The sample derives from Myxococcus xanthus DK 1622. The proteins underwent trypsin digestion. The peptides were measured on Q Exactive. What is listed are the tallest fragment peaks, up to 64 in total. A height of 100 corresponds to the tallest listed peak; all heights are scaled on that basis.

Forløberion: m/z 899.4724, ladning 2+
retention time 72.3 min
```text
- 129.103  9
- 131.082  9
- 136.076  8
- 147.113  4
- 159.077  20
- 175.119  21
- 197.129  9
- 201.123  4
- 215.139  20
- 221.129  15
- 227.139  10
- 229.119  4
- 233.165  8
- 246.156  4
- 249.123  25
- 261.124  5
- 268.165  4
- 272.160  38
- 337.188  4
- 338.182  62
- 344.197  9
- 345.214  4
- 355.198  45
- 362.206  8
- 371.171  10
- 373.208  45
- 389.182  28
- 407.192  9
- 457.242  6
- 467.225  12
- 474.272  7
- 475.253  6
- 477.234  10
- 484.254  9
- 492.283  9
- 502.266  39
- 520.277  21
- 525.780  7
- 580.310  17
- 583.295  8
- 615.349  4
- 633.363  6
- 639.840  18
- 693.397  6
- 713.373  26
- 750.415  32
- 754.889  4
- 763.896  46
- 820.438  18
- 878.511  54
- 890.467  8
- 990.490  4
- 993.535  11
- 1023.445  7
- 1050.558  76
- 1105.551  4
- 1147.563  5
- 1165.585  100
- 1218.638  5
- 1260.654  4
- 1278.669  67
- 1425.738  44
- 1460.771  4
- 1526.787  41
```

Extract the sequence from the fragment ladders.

Precursor at m/z 899.4724 and 2+, hence neutral mass 1796.930 Da.

From the C-terminus, the y series, with water plus one proton (19.018) as its origin:
y1 175.119: +156.101 = R
y2 338.182: +163.063 = Y
y3 467.225: +129.043 = E
y4 580.310: +113.085 = L/I
y5 693.397: +113.087 = L/I
y6 750.415: +57.018 = G
y7 878.511: +128.096 = K
y8 993.535: +115.024 = D
y9 1050.558: +57.023 = G
y10 1165.585: +115.027 = D
y11 1278.669: +113.084 = L/I
y12 1425.738: +147.069 = F
y13 1526.787: +101.049 = T
From the last y ion to the whole peptide (MH+): 271.15 = a stretch that the mass alone does not identify

b ions: N-terminus first, starting mass one proton (1.007):
b2 159.077: +158.070 = a gap consistent with A + S, or G + T
b3 272.160: +113.083 = L/I
b4 373.208: +101.048 = T
b5 520.277: +147.069 = F
b6 633.363: +113.086 = L/I
b 1105.551: +472.188 = a stretch that the mass alone does not identify
b 1218.638: +113.087 = L/I
b 1460.771: +242.133 = a gap consistent with E + L/I, or K + N
MH+ minus water minus the last b ion: 319.16 = a gap consistent with R + Y

These singly charged ions give only part of the sequence: [158.070 Da]LTFLDGDKGLLEYR. Each L may be isoleucine.

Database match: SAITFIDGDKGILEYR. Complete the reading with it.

158.070 = SA (calculated 158.069)
Its calculated mass is 1796.931 Da, and the precursor gives 1796.930.

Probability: 99%
What each peak is:
a2 131.082
imm. Y 136.076
b2 159.077
y1 175.119
internal IT-H2O 197.129
internal ID-CO 201.123
internal IT 215.139
internal TF-CO 221.129
internal ID 229.119
internal TF 249.123
b3 272.160
y2 338.182
internal ITF-H2O 344.197
a4 345.214
b4-H2O 355.198
internal ITF 362.206
b4 373.208
y3 467.225
internal TFID 477.234
a5 492.283
b5-H2O 502.266
b5 520.277
y9++ 525.780
y4 580.310
y10++ 583.295
b6-H2O 615.349
b6 633.363
y11++ 639.840
y5 693.397
y12++ 713.373
y6 750.415
y13-H2O++ 754.889
y13++ 763.896
y14++ 820.438
y7 878.511
precursor-H2O++ 890.467
y8 993.535
y9 1050.558
b11 1105.551
y10 1165.585
b12 1218.638
y11-H2O 1260.654
y11 1278.669
y12 1425.738
b14 1460.771
y13 1526.787